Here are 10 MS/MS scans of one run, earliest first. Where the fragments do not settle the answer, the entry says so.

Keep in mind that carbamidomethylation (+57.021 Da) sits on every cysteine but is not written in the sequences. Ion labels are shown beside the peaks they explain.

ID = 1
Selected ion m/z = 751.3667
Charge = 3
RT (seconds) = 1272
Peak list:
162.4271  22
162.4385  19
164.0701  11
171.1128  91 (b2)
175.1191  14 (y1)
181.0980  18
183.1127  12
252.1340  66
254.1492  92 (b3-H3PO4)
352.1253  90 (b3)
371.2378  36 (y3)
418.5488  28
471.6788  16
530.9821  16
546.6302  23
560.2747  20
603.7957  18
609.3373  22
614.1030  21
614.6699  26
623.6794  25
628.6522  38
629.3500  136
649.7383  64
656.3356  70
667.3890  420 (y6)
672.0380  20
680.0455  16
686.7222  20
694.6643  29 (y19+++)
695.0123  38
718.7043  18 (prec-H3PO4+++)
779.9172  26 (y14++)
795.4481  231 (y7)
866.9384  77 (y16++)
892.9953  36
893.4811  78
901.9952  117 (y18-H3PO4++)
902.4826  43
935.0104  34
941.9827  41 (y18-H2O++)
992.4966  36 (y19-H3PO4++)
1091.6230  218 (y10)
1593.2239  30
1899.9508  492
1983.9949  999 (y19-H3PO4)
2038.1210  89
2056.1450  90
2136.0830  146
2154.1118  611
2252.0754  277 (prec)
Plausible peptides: {"AVT[+79.9663]PASSAKTS[+79.9663]PAKQPAQPVR": "75%", "AVT[+79.9663]PASSAKT[+79.9663]SPAKQPAQPVR": "10%", "other": "15%"}
Too few site-determining ions to place the modification firmly.

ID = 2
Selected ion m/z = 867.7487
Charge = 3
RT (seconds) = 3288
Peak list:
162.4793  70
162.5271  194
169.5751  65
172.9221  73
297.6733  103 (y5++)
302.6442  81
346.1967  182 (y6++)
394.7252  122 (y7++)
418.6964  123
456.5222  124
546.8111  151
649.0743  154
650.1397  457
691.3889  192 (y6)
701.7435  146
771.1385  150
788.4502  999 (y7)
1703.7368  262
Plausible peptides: {"DYQPPSPASTPATNNNSAPPPPPQR": "60%", "other": "40%"}

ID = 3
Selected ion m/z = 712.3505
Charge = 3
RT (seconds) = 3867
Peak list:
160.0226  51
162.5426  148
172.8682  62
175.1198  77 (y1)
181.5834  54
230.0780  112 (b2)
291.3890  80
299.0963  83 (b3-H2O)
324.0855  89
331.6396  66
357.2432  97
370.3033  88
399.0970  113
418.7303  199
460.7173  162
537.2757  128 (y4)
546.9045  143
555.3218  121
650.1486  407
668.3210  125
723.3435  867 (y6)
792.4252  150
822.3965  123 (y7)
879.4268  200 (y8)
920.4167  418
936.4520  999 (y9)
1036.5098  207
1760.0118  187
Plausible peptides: {"NDSVEKADIQVGGVGESQFR": "90%"}
Mass error: +0.3 ppm

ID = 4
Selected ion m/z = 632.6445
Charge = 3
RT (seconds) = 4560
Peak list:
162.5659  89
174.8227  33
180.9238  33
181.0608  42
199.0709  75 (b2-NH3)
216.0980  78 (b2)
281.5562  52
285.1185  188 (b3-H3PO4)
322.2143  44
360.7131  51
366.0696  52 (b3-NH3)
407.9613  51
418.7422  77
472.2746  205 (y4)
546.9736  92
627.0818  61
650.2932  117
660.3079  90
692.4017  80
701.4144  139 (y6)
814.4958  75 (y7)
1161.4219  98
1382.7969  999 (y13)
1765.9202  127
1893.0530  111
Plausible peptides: {"SQS[+79.9663]MPGTEALLTKPVEK": "75%", "SQSMPGT[+79.9663]EALLTKPVEK": "5%", "S[+79.9663]QSMPGTEALLTKPVEK": "5%"}
Too few site-determining ions to place the modification firmly.

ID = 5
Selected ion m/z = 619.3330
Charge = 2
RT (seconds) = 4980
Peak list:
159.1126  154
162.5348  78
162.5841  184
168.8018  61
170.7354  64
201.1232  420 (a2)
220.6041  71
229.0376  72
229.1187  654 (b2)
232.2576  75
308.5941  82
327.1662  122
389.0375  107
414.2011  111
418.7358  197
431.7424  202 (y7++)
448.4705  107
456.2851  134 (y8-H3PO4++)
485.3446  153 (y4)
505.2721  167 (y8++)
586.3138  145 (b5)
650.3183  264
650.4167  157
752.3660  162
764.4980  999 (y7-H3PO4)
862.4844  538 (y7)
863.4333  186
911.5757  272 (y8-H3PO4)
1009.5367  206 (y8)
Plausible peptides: {"VEFPLS[+79.9663]PLKK": "90%"}
Mass error: -0.4 ppm

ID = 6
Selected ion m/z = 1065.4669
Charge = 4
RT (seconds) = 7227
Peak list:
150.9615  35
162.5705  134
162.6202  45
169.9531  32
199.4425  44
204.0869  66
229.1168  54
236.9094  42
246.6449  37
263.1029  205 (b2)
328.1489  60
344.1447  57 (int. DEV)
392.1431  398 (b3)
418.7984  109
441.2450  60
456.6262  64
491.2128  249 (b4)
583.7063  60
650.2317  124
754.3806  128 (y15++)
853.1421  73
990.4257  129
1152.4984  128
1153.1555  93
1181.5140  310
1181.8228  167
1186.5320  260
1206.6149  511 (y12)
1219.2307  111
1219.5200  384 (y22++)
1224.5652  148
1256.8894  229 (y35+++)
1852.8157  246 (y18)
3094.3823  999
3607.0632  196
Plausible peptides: {"FDEVLNSGNMALSLSQDRS[+79.9663]FDDDDSVDGSRPSSAQAAFK": "20%", "FDEVLNSGNMALS[+79.9663]LSQDRSFDDDDSVDGSRPSSAQAAFK": "10%", "FDEVLNS[+79.9663]GNMALSLSQDRSFDDDDSVDGSRPSSAQAAFK": "10%", "FDEVLNSGNMALSLS[+79.9663]QDRSFDDDDSVDGSRPSSAQAAFK": "10%", "other": "50%"}
Too few site-determining ions to place the modification firmly.

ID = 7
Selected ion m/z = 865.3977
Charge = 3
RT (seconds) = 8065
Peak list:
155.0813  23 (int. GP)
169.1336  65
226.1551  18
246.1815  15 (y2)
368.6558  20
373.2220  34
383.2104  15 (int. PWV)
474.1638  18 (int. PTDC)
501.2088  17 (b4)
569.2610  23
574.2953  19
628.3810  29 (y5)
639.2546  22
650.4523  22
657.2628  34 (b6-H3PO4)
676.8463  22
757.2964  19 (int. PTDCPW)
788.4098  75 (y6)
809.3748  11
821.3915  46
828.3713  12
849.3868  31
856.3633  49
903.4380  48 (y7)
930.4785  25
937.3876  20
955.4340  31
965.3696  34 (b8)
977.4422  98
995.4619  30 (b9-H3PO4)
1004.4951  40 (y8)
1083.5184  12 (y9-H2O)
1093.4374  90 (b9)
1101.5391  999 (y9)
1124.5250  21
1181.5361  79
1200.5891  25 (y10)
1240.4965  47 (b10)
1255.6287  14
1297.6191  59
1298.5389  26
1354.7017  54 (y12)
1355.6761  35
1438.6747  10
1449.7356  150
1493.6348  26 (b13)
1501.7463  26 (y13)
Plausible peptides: {"FHDTSS[+79.9663]PLQFGPVPTDCPWVVK": "75%", "FHDTS[+79.9663]SPLQFGPVPTDCPWVVK": "25%"}
Too few site-determining ions to place the modification firmly.

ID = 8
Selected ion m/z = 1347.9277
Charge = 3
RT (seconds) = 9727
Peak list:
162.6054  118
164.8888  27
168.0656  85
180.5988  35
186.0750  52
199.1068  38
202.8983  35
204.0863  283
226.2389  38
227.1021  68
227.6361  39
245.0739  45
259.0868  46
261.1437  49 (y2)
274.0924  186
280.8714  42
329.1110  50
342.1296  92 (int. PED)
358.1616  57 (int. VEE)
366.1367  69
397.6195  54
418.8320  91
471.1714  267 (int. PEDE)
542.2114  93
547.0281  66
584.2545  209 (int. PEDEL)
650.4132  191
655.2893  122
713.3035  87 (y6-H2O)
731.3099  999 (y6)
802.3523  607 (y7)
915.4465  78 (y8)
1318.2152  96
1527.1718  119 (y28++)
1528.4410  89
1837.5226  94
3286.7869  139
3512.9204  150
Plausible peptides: {"LLS[+79.9663]FGYVEEENKSLDDDASSITSEQTSTIAPEDELE": "10%", "LLSFGYVEEENKSLDDDASSITS[+79.9663]EQTSTIAPEDELE": "5%", "LLSFGYVEEENKSLDDDASS[+79.9663]ITSEQTSTIAPEDELE": "5%", "LLSFGYVEEENKSLDDDAS[+79.9663]SITSEQTSTIAPEDELE": "5%", "other": "75%"}
Too few site-determining ions to place the modification firmly.

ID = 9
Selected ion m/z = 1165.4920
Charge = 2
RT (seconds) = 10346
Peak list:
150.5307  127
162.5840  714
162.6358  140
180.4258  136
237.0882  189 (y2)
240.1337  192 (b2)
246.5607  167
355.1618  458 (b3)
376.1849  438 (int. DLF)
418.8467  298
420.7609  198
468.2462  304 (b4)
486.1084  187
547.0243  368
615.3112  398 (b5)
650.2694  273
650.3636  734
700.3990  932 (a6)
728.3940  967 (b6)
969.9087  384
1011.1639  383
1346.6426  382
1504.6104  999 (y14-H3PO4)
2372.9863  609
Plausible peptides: {"[-17.0265]-QKDLFLPLS[+79.9663]LEDDDSQGESM": "65%", "[-17.0265]-QKDLFLPLSLEDDDS[+79.9663]QGESM": "25%"}
Too few site-determining ions to place the modification firmly.

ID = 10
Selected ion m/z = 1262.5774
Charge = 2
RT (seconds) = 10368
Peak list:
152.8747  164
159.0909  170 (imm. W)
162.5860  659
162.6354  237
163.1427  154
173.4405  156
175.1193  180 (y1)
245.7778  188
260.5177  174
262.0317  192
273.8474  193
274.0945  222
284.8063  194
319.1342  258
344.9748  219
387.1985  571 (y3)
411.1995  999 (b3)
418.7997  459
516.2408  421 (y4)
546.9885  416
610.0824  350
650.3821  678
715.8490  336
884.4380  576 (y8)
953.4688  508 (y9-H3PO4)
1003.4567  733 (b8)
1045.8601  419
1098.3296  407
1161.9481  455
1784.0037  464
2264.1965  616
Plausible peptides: {"[-17.0265]-QLWFPANYVEEIS[+79.9663]PTAVEPDR": "90%"}
Mass error: +1.7 ppm

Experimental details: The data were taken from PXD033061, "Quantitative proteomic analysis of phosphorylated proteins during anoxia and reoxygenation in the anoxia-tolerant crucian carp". The biological source of the sample is Carassius carassius. Recorded for this sample: material: brain; extract: phosphopeptides (TiO2 enrichment). Digested with trypsin. Spectra from Q Exactive.